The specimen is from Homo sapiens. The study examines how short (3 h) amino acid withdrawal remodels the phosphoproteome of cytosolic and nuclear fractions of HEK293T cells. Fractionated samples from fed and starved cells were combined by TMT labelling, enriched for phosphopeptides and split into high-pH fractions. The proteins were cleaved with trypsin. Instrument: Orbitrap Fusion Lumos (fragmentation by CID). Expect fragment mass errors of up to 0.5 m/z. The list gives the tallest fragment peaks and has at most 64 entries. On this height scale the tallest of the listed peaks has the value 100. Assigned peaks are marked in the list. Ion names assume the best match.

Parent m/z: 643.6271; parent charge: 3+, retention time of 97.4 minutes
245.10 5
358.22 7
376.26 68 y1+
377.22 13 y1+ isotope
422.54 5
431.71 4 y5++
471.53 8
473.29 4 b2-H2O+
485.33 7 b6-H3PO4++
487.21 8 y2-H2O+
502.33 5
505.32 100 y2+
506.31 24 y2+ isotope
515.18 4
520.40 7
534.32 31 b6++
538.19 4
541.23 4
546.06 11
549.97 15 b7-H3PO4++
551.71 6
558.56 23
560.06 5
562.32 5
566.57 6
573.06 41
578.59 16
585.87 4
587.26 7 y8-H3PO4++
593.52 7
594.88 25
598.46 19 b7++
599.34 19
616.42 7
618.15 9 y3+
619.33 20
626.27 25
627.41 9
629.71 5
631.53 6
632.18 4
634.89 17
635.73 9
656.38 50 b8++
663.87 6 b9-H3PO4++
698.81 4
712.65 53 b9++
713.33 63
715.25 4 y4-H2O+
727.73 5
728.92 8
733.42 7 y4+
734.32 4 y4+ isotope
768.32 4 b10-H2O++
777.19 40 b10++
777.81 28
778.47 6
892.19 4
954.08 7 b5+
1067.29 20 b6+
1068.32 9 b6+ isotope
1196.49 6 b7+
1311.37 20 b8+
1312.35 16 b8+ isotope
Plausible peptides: {"(+229.16)-NFS(+79.97)S(+79.97)EIEDLEK(+229.16)": "99%"}
Matched intensity: 56%
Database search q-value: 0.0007
Source protein: Mesoderm induction early response protein 3 (MIER3, Q7Z3K6)
Position in protein: 50-60
Taxon: Homo sapiens
Observed mass: 1927.859 Da
Residues whose order the peaks leave open: N1-E5